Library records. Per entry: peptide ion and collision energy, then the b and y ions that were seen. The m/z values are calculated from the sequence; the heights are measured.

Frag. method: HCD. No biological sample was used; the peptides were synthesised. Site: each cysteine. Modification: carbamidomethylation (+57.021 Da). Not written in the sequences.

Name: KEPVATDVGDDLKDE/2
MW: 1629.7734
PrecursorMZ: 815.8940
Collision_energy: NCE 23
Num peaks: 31
148.060 1 y1
258.145 26 b2
263.087 8 y2
355.198 2 b3
391.182 30 y3
454.266 20 b4
504.266 37 y4
525.303 17 b5
564.264 3 b11++
619.293 15 y5
620.806 1 b12++
626.351 9 b6
684.854 24 b13++
687.325 100 y13++
734.320 4 y6
741.378 23 b7
742.367 88 b14++
751.846 23 y14++
791.342 23 y7
840.446 17 b8
890.410 25 y8
1005.437 11 y9
1012.495 11 b10
1106.485 16 y10
1127.521 27 b11
1177.522 18 y11
1240.606 36 b12
1276.590 3 y12
1368.701 2 b13
1373.643 60 y13
1502.686 7 y14

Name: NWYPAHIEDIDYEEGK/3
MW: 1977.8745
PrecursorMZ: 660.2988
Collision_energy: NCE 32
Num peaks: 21
147.113 14 y1
204.134 56 y2
301.130 46 b2
313.145 1 y5++
333.177 30 y3
462.219 18 y4
464.193 19 b3
625.283 35 y5
674.307 62 y11++
709.825 13 y12++
740.310 28 y6
758.352 100 y13++
839.883 80 y14++
853.394 26 y7
932.923 1 y15++
968.421 17 y8
1097.463 43 y9
1210.547 26 y10
1347.606 12 y11
1418.643 7 y12
1515.696 3 y13

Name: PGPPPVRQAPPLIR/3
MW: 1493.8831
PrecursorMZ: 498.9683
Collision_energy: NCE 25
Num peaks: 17
155.081 13 b2
175.119 2 y1
252.134 2 b3
298.200 2 y5++
349.187 1 b4
351.208 1 b7++
450.756 4 b9++
525.333 1 y9++
573.859 14 y10++
595.393 5 y5
604.351 2 b12++
622.385 56 y11++
660.893 1 b13++
670.912 53 y12++
699.422 100 y13++
794.488 1 y7
900.505 1 b9

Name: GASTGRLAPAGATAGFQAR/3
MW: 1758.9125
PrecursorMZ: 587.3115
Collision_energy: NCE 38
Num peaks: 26
129.066 18 b2
175.119 39 y1
216.098 4 b3
246.156 5 y2
374.215 7 y3
406.225 6 b9++
470.254 10 b11++
505.773 4 b12++
521.283 17 y4
523.773 4 y11++
530.268 12 b6
578.305 100 y5
643.352 8 b7
649.342 52 y6
714.389 40 b8
722.394 9 y15++
750.389 38 y7
811.442 5 b9
816.434 12 y17++
821.426 9 y8
878.448 24 y9
882.479 12 b10
939.501 18 b11
949.485 9 y10
1010.538 9 b12
1046.538 8 y11

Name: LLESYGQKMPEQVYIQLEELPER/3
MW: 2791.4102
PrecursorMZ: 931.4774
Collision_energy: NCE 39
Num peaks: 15
175.119 100 y1
227.175 71 b2
356.218 11 b3
401.214 76 y3
514.298 69 y4
643.341 36 y5
772.384 64 y6
885.468 58 y7
1013.526 49 y8
1050.529 21 b9
1126.610 29 y9
1276.624 10 b11
1289.674 33 y10
1388.742 12 y11
1742.896 15 y14

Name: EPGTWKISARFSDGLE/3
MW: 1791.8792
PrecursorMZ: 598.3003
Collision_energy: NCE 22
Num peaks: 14
148.060 100 y1
227.103 1 b2
261.145 7 y2
318.166 1 y3
433.193 1 y4
611.825 1 y11++
680.854 1 b12++
704.865 2 y12++
738.367 2 b13++
766.878 14 b14++
783.899 5 y14++
823.420 34 b15++
832.426 1 y15++
981.464 2 y9

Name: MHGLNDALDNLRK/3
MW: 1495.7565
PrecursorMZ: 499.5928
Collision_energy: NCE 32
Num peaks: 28
147.113 17 y1
265.674 9 y4++
269.107 48 b2
303.214 6 y2
323.188 10 y5++
326.128 15 b3
334.645 18 b6++
370.163 3 b7++
379.730 14 y6++
415.248 13 y7++
416.298 8 y3
439.212 5 b4
472.762 3 y8++
529.783 10 y9++
530.341 37 y4
553.255 8 b5
586.325 4 y10++
614.836 32 y11++
645.368 100 y5
668.282 49 b6
683.365 22 y12++
739.319 40 b7
758.452 49 y6
829.489 14 y7
852.403 2 b8
944.516 8 y8
967.430 2 b9
1058.559 9 y9

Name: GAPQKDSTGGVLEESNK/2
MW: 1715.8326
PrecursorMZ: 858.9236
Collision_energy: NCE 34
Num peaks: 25
147.113 10 y1
226.119 100 b3
261.156 18 y2
348.188 29 y3
477.230 27 y4
556.291 5 b12++
597.299 9 b6
606.273 24 y5
682.339 20 y13++
684.331 4 b7
719.357 23 y6
746.368 6 y14++
794.894 72 y15++
818.425 6 y7
830.413 6 y16++
875.447 8 y8
932.468 23 y9
998.490 8 b11
1033.516 14 y10
1111.574 6 b12
1120.548 26 y11
1235.575 47 y12
1240.617 3 b13
1363.670 37 y13
1491.729 5 y14

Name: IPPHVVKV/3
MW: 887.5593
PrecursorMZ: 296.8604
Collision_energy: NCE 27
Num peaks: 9
118.086 39 y1
246.181 69 y2
291.192 54 y5++
339.719 100 y6++
345.250 23 y3
388.245 61 y7++
444.318 23 y4
581.377 29 y5
678.430 50 y6

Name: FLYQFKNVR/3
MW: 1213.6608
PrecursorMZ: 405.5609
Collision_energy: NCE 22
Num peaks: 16
175.119 1 y1
258.666 1 y4++
261.160 6 b2
274.187 1 y2
332.200 1 y5++
388.230 3 y3
396.230 3 y6++
424.223 1 b3
477.761 100 y7++
516.325 2 y4
534.303 43 y8++
552.282 1 b4
663.394 7 y5
699.350 1 b5
791.452 1 y6
954.516 1 y7

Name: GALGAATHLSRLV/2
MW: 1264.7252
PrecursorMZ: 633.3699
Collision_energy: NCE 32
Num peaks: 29
118.086 1 y1
129.066 10 b2
231.170 4 y2
242.150 33 b3
299.171 30 b4
362.727 30 y6++
370.208 28 b5
387.271 13 y3
413.251 40 y7++
441.246 15 b6
448.769 29 y8++
474.303 67 y4
484.288 33 y9++
512.799 100 y10++
518.288 45 b11++
542.293 7 b7
569.341 95 y11++
574.830 24 b12++
587.388 61 y5
604.859 12 y12++
679.352 11 b8
724.446 70 y6
792.436 10 b9
825.494 73 y7
896.531 66 y8
967.568 26 y9
1024.590 76 y10
1035.569 1 b11
1137.674 8 y11

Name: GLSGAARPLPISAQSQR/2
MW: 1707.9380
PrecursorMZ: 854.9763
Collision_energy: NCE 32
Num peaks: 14
175.119 58 y1
258.145 17 b3
386.203 10 b5
390.210 7 y3
589.305 9 y5
613.342 32 b7
886.474 40 y8
1033.615 9 b11
1096.611 100 y10
1120.647 12 b12
1191.684 11 b13
1319.743 17 b14
1406.775 10 b15
1534.834 18 b16

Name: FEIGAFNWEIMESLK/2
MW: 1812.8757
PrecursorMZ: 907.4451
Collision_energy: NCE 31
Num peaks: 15
147.113 18 y1
260.197 6 y2
277.118 100 b2
347.229 11 y3
390.202 8 b3
447.224 10 b4
476.271 12 y4
607.312 25 y5
720.396 21 y6
849.439 33 y7
1035.518 20 y8
1149.561 28 y9
1296.629 38 y10
1424.688 35 y12
1537.772 14 y13